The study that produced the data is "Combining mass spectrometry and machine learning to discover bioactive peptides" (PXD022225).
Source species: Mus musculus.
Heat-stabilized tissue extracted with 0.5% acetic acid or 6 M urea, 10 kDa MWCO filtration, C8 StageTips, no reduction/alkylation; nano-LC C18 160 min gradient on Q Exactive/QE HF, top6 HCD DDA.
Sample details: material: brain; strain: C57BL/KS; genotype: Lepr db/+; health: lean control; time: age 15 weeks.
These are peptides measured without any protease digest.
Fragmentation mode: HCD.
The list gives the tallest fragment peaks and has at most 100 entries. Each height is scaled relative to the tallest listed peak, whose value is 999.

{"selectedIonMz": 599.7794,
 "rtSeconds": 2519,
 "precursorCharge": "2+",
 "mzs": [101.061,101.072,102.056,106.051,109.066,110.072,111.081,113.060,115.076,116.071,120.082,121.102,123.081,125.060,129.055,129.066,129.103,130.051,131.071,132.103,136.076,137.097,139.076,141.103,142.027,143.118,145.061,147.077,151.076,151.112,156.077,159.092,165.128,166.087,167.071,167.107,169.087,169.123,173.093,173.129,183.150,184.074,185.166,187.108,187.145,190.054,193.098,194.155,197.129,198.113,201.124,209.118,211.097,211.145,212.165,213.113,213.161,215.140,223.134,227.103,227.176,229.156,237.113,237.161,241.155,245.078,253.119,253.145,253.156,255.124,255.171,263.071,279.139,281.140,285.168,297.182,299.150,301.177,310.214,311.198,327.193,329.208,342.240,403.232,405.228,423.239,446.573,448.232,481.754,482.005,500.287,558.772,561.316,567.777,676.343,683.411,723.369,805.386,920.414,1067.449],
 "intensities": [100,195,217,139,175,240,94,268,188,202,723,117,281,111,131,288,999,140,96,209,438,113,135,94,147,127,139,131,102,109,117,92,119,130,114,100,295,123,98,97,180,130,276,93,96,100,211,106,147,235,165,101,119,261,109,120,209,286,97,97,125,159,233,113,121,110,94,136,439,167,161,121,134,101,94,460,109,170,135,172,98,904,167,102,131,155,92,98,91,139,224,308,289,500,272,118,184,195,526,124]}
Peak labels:
| m/z | ion |
|---|---|
| 132.103 | y1 +L |
| 279.139 | y2 +M(ox) |
| 285.168 | b2 +RQ |
| 448.232 | b3 +Y |
| 561.316 | b4 +L |
| 676.343 | b5 +D |
| 805.386 | b6 +E |
| 920.414 | b7 +D |
| 1067.449 | b8 +M(ox) |
| 215.140 | y2-CH4SO |
| 567.777 | parent-CH4SO²⁺ |
| 101.072 | imm Q |
| 102.056 | imm E |
| 136.076 | imm Y |
Best match: RQYLDEDM(ox)L (good, 90%)
Modifications: oxidation on M8
Molecular formula: C50H79N13O19S
Mass error: +8.9 ppm
Explained intensity: 19%
Cleavages seen: 7 of 8
Source protein: Secretogranin-2 (Scg2, Q03517)
Precursor neutral mass: 1197.544 Da